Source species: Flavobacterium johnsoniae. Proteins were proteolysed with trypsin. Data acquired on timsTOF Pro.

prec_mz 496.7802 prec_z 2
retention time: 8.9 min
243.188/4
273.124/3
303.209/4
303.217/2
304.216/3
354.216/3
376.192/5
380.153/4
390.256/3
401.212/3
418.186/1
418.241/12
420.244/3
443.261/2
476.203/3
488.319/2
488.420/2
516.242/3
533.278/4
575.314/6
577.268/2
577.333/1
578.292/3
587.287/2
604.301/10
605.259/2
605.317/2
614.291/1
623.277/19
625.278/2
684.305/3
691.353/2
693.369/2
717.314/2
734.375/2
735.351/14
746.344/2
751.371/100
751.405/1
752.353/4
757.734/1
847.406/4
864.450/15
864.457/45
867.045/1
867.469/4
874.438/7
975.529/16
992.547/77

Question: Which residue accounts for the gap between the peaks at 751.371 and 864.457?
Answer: For a gap of 113.086, the match is leucine or isoleucine (L/I), with residue mass 113.084.

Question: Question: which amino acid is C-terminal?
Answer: Lysine (K)

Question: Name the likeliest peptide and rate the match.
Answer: KLFADDRK [0.99]

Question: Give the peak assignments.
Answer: {"751.371": "y6", "992.547": "p", "864.457": "y7", "418.241": "y3", "604.301": "y5", "575.314": "b5", "376.192": "y6^2", "533.278": "y4", "516.242": "y4-NH3", "401.212": "y3-NH3", "303.217": "y2", "443.261": "b4-NH3", "587.287": "y5-NH3"}

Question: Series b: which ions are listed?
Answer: b5.

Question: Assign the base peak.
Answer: That's y6 at m/z 751.371, in other words the last 6 residues (FADDRK), charge 1+.

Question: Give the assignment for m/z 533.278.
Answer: The signal at m/z 533.278 corresponds to y4, namely the last 4 residues (DDRK), charge 1+.